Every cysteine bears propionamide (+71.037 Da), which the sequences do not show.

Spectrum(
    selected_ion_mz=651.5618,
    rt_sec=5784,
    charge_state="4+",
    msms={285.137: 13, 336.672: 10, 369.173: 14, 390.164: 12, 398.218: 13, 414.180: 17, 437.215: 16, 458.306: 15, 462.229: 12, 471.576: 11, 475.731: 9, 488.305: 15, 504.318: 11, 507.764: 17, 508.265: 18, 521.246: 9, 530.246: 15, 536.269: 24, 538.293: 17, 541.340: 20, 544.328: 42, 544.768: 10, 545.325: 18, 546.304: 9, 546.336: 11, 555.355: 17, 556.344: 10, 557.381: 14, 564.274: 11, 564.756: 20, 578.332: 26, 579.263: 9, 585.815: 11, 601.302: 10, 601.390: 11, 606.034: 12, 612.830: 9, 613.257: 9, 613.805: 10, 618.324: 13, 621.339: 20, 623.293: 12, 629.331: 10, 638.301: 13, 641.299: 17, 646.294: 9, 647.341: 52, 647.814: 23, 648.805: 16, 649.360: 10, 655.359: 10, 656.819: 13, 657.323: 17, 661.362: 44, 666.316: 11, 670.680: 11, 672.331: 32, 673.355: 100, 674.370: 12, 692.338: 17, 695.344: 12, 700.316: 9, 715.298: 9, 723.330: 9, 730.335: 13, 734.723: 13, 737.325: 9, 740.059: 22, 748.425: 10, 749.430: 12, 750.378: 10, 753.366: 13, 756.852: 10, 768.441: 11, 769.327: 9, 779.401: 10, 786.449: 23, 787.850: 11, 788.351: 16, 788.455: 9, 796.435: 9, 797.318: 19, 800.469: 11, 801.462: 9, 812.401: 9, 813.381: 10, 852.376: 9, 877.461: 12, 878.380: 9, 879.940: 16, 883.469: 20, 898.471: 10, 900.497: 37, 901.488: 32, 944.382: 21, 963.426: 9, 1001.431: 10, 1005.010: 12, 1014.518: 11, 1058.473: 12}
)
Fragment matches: y4 544.33, y5 +E 673.36, y6 +L 786.45, y7 +N 900.50, y10++ +M[+15.9949]DE 646.29, y20++++ 623.29, b4 437.22, b7 +IFD 812.40, b11++ 656.82, b12++ +M[+15.9949] 730.34, b13++ +D 787.85, b14++ +E 852.38, y5-H2O 655.36, y6-H2O 768.44, y7-NH3 883.47, y9-NH3++ 564.27, b11-H2O++ 647.81, int FHI 398.22, int EFH 414.18, b11++ iso1 657.32, b13++ iso1 788.35
Peptide: IAHDIFDHIYSM[+15.9949]DENLEFHIK (probable, 90%)
Modifications: oxidation on M12; Elemental formula: C118H171N29O36S; Monoisotopic mass: 2602.2162 Da; Error: +0.7 ppm; Matched intensity: 28%; Backbone bonds with an ion: 10 of 20; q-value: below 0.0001; Precursor neutral mass: 2602.218 Da

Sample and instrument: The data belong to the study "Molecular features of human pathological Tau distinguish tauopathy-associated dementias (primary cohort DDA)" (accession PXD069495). The sample comes from Homo sapiens. Recorded for this sample: material: cerebral cortex; clinical group: chronic traumatic encephalopathy; extract: sarkosyl-insoluble fraction. The protease used was trypsin. The experiment used timsTOF Pro as its mass spectrometer.